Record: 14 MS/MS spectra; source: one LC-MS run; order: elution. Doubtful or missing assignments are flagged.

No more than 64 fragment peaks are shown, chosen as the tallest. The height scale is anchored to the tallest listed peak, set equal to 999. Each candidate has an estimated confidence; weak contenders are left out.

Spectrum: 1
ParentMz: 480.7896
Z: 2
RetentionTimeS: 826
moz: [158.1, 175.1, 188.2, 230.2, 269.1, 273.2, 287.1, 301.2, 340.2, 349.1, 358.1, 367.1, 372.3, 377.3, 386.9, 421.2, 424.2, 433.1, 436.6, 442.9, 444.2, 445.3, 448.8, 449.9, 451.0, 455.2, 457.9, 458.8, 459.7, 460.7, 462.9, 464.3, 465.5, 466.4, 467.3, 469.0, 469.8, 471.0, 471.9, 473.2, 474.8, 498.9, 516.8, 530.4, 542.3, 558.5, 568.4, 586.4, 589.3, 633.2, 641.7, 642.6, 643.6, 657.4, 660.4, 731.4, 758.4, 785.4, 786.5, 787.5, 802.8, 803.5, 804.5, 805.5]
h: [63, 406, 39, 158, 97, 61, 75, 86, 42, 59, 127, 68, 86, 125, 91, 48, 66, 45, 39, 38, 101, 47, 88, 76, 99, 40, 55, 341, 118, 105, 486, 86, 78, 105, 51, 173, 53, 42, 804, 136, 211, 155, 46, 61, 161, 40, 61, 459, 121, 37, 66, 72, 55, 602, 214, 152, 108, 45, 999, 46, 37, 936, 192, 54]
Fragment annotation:
175.1: y1 +R
660.4: y6
301.2: b1 +[TMT6plex]-A
473.2: b3 +TA
586.4: b4 +L
657.4: b5 +A
786.5: b6 +E
158.1: y1-NH3
287.1: y2-NH3
358.1: y3-NH3
542.3: y5-NH3
568.4: b4-H2O
273.2: a1
758.4: a6
471.9: precursor-H2O 2+
787.5: b6 13C
Proposed peptides:
1) [TMT6plex]-ATALAER (50%)

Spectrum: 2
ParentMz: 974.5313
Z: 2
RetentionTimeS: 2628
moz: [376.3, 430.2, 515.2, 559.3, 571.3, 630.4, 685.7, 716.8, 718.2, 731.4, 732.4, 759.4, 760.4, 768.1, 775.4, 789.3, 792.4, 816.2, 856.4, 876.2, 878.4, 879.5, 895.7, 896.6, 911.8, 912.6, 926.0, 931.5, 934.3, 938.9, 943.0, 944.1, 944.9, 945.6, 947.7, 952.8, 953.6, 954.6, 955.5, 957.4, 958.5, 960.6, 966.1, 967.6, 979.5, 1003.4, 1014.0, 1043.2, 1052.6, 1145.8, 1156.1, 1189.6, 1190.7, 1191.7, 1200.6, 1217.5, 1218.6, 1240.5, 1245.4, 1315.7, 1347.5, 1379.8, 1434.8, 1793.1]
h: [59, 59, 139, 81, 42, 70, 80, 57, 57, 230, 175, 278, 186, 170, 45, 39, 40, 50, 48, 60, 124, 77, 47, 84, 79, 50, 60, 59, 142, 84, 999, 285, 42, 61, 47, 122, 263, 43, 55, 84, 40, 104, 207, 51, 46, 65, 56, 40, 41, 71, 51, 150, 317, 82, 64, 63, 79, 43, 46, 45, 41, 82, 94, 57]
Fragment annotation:
376.3: y1 +K[TMT6plex]
731.4: y6
878.4: y7 +F
979.5: y8 +T
1189.6: y10 +PI
430.2: b2 +[TMT6plex]-AE
559.3: b3 +E
759.4: b5 +AE
856.4: b6 +P
1217.5: b9 +ITF
1052.6: b8-H2O
1200.6: b9-NH3
879.5: y7 13C
Proposed peptides:
1) [TMT6plex]-AEEAEPITFPSGGGK[TMT6plex] (95%)

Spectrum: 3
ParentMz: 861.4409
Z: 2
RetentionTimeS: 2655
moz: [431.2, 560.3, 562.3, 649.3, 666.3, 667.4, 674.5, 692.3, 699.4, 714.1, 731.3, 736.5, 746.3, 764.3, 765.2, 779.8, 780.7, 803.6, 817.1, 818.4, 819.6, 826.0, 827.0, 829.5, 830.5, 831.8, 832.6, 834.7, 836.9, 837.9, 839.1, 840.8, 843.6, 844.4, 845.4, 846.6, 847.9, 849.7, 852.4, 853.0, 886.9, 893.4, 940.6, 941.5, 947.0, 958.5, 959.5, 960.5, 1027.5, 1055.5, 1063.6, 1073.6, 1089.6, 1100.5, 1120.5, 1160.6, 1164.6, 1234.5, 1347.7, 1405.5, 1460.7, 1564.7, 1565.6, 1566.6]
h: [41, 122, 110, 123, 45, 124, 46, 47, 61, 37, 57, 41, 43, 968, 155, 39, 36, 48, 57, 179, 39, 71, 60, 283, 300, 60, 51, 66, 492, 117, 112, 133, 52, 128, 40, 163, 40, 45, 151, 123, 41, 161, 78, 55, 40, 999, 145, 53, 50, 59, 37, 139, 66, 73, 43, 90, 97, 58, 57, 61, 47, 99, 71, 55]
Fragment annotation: nothing assigned
Proposed peptides: unassigned

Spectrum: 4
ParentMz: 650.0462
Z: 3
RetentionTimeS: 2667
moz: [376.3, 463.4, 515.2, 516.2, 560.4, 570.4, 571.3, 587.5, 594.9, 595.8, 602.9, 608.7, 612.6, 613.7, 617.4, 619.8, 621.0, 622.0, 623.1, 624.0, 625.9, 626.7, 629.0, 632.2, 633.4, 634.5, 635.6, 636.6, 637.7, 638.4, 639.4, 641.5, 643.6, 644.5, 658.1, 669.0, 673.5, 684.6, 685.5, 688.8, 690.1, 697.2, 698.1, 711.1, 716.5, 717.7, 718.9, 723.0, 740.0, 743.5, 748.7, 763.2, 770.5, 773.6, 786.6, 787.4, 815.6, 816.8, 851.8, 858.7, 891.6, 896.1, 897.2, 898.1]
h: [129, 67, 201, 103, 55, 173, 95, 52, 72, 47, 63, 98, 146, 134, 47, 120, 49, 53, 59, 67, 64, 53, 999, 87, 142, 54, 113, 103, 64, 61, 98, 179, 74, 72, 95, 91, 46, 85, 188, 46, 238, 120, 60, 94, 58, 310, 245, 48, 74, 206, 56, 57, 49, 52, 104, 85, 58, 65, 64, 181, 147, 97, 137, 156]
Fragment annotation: nothing assigned
Proposed peptides: no reliable match

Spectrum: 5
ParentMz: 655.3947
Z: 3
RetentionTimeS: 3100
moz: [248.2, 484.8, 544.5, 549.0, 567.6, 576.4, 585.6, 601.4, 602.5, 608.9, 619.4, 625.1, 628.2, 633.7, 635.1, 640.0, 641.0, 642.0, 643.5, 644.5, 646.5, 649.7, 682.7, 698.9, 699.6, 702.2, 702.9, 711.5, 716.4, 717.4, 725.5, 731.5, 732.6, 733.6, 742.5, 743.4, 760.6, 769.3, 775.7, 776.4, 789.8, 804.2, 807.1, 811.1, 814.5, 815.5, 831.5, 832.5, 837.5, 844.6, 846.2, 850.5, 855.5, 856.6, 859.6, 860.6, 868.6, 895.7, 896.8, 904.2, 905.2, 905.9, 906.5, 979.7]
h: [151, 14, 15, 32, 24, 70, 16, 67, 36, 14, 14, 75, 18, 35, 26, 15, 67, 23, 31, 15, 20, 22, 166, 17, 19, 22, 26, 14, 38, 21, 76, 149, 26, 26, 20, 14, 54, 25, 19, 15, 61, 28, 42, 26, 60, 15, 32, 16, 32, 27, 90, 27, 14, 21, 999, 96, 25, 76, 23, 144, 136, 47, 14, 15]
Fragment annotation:
601.4: y5
716.4: y6 +D
831.5: y7 +D
804.2: y12 2+
625.1: b7 2+
682.7: b8 2+ +D
846.2: b11 2+ +TLL
895.7: b12 2+ +V
717.4: y6 13C
832.5: y7 13C
Proposed peptides:
1) [TMT6plex]-QGTFIK[TMT6plex]DDTLLVR (90%)

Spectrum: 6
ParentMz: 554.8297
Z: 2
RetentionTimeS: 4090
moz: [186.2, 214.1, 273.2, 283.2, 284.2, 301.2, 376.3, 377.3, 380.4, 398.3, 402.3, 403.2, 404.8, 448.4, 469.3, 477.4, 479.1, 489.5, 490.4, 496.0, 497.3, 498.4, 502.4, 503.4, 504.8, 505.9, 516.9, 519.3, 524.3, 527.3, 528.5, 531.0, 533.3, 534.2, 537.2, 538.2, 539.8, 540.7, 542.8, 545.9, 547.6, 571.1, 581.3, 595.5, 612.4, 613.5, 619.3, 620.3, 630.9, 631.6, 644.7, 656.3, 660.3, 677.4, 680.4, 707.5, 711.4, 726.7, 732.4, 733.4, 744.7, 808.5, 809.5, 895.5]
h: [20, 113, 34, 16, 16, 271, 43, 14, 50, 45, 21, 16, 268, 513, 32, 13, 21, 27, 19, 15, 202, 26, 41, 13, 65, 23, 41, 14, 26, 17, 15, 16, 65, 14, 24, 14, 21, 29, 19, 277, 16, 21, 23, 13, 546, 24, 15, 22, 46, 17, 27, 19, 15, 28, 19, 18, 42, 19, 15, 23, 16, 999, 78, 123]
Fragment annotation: nothing assigned
Proposed peptides: no reliable match

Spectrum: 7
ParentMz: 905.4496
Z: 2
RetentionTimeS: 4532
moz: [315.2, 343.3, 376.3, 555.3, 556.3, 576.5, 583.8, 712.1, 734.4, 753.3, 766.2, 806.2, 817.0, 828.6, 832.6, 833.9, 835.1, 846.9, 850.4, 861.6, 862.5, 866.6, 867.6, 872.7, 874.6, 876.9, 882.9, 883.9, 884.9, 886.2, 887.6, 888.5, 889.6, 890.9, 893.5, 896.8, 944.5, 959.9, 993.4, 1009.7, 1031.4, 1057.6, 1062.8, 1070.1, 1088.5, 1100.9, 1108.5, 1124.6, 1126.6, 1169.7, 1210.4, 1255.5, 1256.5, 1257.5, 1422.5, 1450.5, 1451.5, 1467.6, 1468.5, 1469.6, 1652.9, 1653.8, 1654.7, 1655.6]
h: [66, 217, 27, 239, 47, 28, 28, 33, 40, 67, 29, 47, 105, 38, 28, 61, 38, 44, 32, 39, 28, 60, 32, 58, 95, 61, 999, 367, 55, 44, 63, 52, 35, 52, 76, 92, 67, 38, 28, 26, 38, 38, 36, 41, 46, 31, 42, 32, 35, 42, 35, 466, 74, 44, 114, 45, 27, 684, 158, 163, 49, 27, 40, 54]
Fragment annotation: nothing assigned
Proposed peptides: no peptide assigned

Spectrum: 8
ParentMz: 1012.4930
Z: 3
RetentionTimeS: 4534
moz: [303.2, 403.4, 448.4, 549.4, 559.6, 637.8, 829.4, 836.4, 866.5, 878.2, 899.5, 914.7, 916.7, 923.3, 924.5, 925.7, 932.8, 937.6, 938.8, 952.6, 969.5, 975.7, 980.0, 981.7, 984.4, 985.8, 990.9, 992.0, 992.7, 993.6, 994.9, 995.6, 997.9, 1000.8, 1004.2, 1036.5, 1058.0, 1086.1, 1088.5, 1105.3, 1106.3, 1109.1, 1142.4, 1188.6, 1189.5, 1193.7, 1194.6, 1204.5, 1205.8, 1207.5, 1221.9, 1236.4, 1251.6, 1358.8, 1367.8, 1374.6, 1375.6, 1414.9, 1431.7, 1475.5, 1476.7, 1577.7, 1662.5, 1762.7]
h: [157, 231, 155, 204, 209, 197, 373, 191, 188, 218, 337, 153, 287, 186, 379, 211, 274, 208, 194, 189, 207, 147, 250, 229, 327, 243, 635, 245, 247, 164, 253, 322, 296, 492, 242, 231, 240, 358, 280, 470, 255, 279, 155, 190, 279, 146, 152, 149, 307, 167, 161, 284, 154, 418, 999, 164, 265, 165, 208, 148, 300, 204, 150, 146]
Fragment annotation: nothing assigned
Proposed peptides: unidentified

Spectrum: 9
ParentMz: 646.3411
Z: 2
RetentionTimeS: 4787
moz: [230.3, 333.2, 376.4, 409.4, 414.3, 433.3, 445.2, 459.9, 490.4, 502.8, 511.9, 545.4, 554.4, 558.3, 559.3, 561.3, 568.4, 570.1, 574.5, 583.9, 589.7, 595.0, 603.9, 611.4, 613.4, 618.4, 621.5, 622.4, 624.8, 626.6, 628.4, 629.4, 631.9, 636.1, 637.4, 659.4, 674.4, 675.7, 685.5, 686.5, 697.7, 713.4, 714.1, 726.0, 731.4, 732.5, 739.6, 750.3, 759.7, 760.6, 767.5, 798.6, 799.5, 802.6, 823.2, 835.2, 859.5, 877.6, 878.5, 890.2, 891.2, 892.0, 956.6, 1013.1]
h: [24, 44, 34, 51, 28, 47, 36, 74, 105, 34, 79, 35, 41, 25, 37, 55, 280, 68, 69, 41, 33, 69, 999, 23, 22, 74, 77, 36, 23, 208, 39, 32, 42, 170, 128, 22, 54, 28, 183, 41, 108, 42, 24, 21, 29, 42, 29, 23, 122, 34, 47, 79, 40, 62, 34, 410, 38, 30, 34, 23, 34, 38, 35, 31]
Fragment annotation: nothing assigned
Proposed peptides: not identified

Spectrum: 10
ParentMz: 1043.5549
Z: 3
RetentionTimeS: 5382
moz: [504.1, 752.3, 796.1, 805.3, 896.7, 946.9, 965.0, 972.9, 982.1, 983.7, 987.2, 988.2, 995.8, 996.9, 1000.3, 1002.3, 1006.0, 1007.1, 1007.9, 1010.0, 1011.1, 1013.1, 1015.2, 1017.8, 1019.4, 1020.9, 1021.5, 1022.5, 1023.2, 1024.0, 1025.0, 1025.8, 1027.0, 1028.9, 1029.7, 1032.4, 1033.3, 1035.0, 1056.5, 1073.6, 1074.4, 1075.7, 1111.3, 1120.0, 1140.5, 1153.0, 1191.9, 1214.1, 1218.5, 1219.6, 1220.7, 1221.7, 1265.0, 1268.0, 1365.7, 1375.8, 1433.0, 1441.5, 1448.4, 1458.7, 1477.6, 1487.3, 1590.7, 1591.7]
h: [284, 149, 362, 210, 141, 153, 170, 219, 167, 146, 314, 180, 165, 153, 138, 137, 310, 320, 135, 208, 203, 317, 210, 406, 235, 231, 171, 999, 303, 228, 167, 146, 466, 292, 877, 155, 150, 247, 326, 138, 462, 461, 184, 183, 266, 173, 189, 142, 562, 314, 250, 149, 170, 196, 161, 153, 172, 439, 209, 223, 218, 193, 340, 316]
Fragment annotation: nothing assigned
Proposed peptides: unassigned

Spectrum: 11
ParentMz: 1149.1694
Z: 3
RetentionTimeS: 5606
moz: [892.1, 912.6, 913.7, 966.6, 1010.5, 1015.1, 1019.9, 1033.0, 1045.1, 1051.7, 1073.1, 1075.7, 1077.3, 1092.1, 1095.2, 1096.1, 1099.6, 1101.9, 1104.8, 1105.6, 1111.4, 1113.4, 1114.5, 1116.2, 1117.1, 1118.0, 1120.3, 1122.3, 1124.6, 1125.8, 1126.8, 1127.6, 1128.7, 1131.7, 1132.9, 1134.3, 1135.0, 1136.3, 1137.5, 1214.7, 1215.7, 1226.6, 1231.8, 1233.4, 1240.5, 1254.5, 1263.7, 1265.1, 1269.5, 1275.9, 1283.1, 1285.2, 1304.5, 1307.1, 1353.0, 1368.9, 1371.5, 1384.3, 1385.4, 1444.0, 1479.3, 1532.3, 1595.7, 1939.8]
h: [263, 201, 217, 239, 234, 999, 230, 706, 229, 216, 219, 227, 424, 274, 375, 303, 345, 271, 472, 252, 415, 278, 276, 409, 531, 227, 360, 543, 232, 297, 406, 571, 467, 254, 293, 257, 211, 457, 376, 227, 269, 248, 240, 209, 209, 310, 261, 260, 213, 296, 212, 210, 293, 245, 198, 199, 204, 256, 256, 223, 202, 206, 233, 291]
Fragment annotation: nothing assigned
Proposed peptides: not identified

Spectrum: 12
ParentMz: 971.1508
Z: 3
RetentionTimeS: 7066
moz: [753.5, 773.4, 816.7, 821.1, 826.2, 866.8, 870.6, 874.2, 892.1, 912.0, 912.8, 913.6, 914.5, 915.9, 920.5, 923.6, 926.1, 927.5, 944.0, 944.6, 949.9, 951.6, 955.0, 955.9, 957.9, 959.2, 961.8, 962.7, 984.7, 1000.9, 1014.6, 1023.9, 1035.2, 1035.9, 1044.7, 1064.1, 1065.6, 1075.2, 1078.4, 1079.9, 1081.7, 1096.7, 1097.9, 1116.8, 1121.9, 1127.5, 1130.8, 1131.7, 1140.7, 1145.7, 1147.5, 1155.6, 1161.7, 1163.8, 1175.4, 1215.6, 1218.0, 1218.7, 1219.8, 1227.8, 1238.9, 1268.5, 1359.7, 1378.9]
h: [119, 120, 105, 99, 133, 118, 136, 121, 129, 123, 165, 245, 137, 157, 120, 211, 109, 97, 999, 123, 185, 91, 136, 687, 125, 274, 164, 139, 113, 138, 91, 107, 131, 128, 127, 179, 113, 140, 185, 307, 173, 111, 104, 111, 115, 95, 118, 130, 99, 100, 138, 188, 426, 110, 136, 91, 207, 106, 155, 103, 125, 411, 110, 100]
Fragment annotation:
753.5: y4
1035.2: y15 2+
920.5: b13 2+
1044.7: b15 2+ +TF
1079.9: b16 2+ +A
1161.7: b17 2+ +Y
1268.5: b19 2+ +IT
Proposed peptides:
1) [TMT6plex]-NISC[Nethylmaleimide]AAQDPEDLC[Nethylmaleimide]TFAYITK[TMT6plex] (60%)

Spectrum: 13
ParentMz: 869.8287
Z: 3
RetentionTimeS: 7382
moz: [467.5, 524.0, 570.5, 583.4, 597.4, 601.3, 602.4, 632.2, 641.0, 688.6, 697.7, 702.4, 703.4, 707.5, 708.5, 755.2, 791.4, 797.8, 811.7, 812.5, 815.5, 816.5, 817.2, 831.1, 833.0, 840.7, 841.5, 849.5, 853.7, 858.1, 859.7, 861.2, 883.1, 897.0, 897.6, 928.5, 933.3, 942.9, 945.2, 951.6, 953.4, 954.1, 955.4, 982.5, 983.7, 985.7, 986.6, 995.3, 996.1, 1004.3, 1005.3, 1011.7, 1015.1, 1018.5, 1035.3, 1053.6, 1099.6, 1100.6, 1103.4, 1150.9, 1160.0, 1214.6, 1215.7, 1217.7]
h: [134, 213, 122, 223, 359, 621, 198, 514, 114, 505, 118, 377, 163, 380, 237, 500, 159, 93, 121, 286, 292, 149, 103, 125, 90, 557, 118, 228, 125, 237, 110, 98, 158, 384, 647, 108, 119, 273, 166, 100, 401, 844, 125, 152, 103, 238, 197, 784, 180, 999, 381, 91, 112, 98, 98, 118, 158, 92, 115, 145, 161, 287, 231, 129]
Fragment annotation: nothing assigned
Proposed peptides: unknown

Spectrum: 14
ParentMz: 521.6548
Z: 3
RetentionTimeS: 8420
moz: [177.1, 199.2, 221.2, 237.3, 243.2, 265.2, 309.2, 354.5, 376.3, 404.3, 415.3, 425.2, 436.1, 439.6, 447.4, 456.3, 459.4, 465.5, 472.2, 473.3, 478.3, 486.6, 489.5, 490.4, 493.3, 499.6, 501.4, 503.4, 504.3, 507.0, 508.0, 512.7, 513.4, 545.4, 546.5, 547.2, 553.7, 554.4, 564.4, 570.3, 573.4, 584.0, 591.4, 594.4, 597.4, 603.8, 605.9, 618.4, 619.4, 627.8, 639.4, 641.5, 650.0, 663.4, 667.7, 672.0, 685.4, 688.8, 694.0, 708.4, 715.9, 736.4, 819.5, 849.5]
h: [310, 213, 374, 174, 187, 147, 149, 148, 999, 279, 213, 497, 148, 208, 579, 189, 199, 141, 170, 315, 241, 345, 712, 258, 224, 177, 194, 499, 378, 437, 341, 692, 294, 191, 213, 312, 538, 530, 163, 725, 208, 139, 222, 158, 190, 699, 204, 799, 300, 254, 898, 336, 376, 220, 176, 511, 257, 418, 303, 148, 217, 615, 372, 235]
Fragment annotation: nothing assigned
Proposed peptides: unassigned

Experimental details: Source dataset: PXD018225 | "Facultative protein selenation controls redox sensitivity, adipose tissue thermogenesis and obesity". Source species: Mus musculus. Proteolytic enzyme: trypsin. Tandem mass spectra were obtained on LTQ Orbitrap Velos by means of CID fragmentation. Low-resolution MS/MS; allow 0.5 m/z on fragment masses.